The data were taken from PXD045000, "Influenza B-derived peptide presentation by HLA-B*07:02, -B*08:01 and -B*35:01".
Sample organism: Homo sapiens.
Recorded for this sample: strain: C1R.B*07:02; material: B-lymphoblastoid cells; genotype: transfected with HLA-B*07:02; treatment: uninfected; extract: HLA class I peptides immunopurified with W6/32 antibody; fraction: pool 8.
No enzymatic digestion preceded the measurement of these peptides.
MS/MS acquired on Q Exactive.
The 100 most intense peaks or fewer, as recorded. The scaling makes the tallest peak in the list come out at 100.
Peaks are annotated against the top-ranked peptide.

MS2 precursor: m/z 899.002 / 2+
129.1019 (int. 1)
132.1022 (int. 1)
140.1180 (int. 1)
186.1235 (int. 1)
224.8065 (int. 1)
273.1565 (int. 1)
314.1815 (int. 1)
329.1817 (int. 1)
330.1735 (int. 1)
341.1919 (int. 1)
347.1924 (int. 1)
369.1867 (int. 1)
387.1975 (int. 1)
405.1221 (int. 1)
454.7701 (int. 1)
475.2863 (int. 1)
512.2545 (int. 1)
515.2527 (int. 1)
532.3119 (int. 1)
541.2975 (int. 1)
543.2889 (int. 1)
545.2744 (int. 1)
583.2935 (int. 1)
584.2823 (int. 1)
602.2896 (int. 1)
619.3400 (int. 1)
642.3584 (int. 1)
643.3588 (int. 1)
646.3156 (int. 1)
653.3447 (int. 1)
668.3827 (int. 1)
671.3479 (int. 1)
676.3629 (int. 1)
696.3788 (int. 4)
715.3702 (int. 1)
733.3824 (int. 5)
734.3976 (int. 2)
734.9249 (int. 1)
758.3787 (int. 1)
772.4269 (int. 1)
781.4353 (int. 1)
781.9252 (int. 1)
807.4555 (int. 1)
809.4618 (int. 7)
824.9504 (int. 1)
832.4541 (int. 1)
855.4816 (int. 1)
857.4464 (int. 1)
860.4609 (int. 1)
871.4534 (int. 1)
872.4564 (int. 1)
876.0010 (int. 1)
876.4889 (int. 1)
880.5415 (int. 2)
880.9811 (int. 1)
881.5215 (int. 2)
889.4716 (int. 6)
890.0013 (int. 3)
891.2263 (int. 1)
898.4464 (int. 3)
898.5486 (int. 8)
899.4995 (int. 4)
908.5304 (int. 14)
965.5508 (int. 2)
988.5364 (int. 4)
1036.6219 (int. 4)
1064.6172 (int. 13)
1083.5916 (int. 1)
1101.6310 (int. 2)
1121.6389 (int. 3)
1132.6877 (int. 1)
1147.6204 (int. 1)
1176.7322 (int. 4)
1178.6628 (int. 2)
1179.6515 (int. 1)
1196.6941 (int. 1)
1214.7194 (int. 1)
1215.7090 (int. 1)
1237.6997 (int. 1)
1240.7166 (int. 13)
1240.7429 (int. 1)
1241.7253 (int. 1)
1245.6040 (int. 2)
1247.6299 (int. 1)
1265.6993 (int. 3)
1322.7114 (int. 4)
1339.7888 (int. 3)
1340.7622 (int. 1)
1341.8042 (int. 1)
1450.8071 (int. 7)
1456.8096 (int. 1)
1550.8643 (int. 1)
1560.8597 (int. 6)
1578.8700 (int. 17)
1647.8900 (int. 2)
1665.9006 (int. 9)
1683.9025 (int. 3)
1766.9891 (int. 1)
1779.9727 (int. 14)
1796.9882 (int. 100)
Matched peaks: 132.1022 y1, 347.1924 y3, 475.2863 y4, 532.3119 y5, 619.3400 y6, 676.3629 y7, 733.3824 y8, 832.4541 y9, 889.4716 y10, 988.5364 y11, 1101.6310 y12, 1456.8096 y16, 855.4816 y18++, 341.1919 b3, 512.2545 b5, 583.2935 b6, 696.3788 b7, 809.4618 b8, 908.5304 b9, 454.7701 b9++, 965.5508 b10, 1064.6172 b11, 1121.6389 b12, 1178.6628 b13, 1265.6993 b14, 1322.7114 b15, 1450.8071 b16, 1578.8700 b17, 1665.9006 b18, 329.1817 y3-H2O, 715.3702 y8-H2O, 871.4534 y10-H2O, 1196.6941 y13-H2O, 653.3447 b15-NH3++, 1560.8597 b17-H2O, 1647.8900 b18-H2O, 668.3827 a7, 1036.6219 a11, 1237.6997 a14, 1550.8643 a17, 890.0013 p-H2O++, 1796.9882 p, 186.1235 GK internal, 273.1565 SGK internal, 314.1815 GKQ internal, 872.4564 y10-H2O M+1
Candidates:
- SPRGNALLVGVGGSGKQSL - 0.99
Monoisotopic mass: 1795.9904 Da | Backbone bonds with an ion: 16 of 18 | Measured neutral mass: 1795.989 Da | Order not fixed by the main ion series: P2-R3, G4-N5